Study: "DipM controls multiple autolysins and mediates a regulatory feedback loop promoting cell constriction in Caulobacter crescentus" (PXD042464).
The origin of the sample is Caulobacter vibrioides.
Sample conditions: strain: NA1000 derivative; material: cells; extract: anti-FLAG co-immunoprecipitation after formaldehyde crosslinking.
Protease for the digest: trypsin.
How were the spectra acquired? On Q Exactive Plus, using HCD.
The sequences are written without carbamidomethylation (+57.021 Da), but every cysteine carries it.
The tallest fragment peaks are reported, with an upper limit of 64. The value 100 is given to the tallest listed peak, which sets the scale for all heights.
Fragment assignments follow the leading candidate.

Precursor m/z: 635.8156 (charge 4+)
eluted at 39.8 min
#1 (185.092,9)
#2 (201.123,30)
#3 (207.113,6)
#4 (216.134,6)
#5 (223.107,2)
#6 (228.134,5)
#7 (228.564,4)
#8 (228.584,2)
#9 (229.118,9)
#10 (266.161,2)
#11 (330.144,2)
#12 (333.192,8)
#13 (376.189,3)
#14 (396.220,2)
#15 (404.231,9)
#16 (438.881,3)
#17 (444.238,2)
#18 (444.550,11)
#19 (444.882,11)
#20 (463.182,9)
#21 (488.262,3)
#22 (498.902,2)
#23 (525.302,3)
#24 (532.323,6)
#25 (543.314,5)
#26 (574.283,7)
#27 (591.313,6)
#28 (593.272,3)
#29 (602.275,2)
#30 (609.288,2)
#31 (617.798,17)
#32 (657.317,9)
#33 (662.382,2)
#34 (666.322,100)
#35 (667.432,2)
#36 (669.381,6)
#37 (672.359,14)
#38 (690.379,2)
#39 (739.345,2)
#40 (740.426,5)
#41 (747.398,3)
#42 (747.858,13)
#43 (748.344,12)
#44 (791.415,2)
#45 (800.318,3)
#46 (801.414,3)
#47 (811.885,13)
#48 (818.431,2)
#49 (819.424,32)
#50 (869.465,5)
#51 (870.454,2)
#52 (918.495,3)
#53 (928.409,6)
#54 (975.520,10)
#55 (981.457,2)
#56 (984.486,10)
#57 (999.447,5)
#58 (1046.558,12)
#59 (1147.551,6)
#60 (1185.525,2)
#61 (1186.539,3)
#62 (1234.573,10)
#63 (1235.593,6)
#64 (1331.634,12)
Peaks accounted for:
- 185.092: int(PS)
- 201.123: a2+
- 216.134: int(SK)
- 228.134: int(VGA)
- 229.118: b2+
- 266.161: int(HK)
- 333.192: y2+
- 376.189: int(VEF)
- 404.231: y3+
- 444.238: b4+
- 444.550: y11+++
- 444.882: y11+++ 13C
- 463.182: int(PSYD)
- 488.262: b9++
- 498.902: y12+++
- 525.302: b5-H2O+
- 532.323: y4+
- 543.314: b5+
- 574.283: y9++
- 609.288: y10-NH3++
- 617.798: y10++
- 657.317: y11-H2O++
- 666.322: y11++
- 669.381: y5+
- 672.359: b6+
- 739.345: y12-NH3++
- 740.426: y6+
- 747.858: y12++
- 801.414: b7-H2O+
- 811.885: y14++
- 819.424: b7+
- 869.465: y7+
- 918.495: b8+
- 975.520: b9+
- 984.486: y8+
- 1046.558: b10+
- 1147.551: y9+
- 1234.573: y10+
- 1331.634: y11+
Match: DLSKVEFVGAYPSYDEAHKAWK (0.99)
Modified residues: none
Formula: C118H170N28O35
Theoretical neutral mass: 2539.2383 Da
Precursor mass error: -2.0 ppm
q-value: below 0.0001
Taxon: Caulobacter vibrioides
Residues whose order the peaks leave open: D1-L2, S3-K4, W21-K22